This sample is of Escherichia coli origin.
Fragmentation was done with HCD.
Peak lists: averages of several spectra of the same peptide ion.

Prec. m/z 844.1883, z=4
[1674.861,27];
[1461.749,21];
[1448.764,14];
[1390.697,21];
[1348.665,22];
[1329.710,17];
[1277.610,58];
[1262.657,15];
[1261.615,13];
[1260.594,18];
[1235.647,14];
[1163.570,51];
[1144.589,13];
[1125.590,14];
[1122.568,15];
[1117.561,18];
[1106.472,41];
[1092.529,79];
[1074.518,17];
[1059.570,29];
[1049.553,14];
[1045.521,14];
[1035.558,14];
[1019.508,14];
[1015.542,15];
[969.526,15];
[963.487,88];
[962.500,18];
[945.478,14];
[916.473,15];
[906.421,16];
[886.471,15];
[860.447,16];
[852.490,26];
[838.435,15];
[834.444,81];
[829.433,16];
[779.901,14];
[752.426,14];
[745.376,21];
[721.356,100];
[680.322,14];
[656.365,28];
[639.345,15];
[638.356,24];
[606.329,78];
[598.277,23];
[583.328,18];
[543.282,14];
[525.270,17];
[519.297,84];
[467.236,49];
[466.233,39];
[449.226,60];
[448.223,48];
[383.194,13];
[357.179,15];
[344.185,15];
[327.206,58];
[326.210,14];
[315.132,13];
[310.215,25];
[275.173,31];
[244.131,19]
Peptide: NVISELLAEGVHWPEPIVINAEEIDSPFAGK (confidence 0.99)
Chemical formula: C154H237N37O48; Monoisotopic mass: 3372.7242 Da; Explained intensity: 57%; Stretches of unproven order: N1-I3, S4-E5, L7-E9, G10-W13, P14-E15, P16-V18, P27-F28, A29-K31
Fragment annotation:
275.173 → y3 +AGK
519.297 → y5 +PF
606.329 → y6 +S
721.356 → y7 +D
834.444 → y8 +I
963.487 → y9 +E
1092.529 → y10 +E
1163.570 → y11 +A
1277.610 → y12 +N
1390.697 → y13 +I
327.206 → b3 +NVI
543.282 → b5 +SE
656.365 → b6 +L
969.526 → b9 +LAE
1448.764 → b13
1674.861 → b15 +PE
945.478 → y9-18
1074.518 → y10-18
1260.594 → y12-17
525.270 → b5-18
638.356 → b6-18
639.345 → b6-17
752.426 → b7-17
310.215 → internal-PIV
315.132 → internal-NAE
357.179 → internal-AEGV
1261.615 → y12-17 M+1